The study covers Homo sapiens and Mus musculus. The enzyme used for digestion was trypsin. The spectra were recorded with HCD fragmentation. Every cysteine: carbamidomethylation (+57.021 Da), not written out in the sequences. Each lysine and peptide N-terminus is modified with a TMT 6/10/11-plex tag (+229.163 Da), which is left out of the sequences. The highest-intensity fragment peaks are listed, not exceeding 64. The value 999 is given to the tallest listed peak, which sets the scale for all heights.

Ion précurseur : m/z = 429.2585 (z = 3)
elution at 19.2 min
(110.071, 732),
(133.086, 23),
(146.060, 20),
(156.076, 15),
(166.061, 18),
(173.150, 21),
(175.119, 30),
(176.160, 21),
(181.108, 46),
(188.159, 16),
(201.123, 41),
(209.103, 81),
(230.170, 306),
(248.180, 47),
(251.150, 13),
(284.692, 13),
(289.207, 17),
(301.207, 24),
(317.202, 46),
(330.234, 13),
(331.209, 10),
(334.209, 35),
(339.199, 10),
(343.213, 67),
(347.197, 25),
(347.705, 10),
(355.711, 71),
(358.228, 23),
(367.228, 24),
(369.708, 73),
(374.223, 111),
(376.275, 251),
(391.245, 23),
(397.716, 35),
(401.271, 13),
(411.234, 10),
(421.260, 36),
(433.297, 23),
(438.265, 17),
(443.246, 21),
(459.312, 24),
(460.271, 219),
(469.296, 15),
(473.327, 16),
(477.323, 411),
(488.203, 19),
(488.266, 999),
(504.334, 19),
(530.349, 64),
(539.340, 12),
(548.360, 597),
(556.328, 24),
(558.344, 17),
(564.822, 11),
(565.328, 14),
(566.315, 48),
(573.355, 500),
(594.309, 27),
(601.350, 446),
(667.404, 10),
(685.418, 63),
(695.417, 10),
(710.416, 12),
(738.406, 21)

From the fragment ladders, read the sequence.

Precursor m/z = 429.2585, charge = 3+, neutral mass = 1284.754 Da.

The y ions, taken from the C-terminus, build up from water plus a proton (19.018):
y1 376.275: +357.257 = K(+229.16)
y2 477.323: +101.048 = T
y3 548.360: +71.037 = A
y4 685.418: +137.058 = H
The gap from the last y ion to the whole peptide (MH+) is 600.34, which corresponds to a gap of unknown composition

b series read N-terminus first; origin at a proton (1.007):
b1 317.202: +316.195 = S with the terminal +229.16
b2 374.223: +57.021 = G
b3 488.266: +114.043 = N
b4 601.350: +113.084 = L/I
b5 738.406: +137.056 = H
Subtracting water and the last b ion from MH+: 529.34 = a gap of unknown composition

Assigned peptide SGNIHATK, theoretical mass 1284.756 Da. Note that the steps do not separate L from I.

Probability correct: 0.99
Ion assignments:
| m/z | ion |
|---|---|
| 110.07 | imm(H) |
| 181.11 | internal HA-CO |
| 209.10 | internal HA |
| 230.17 | whole tag |
| 251.15 | internal IH |
| 289.21 | a1 |
| 317.20 | b1 |
| 334.21 | y4-H2O^2 |
| 343.21 | y4^2 |
| 369.71 | b5^2 |
| 374.22 | b2 |
| 376.28 | y1 |
| 391.25 | y5-NH3^2 |
| 459.31 | y2-H2O |
| 460.27 | a3 |
| 477.32 | y2 |
| 488.27 | b3 |
| 530.35 | y3-H2O |
| 548.36 | y3 |
| 573.36 | a4 |
| 601.35 | b4 |
| 667.40 | y4-H2O |
| 685.42 | y4 |
| 710.42 | a5 |
| 738.41 | b5 |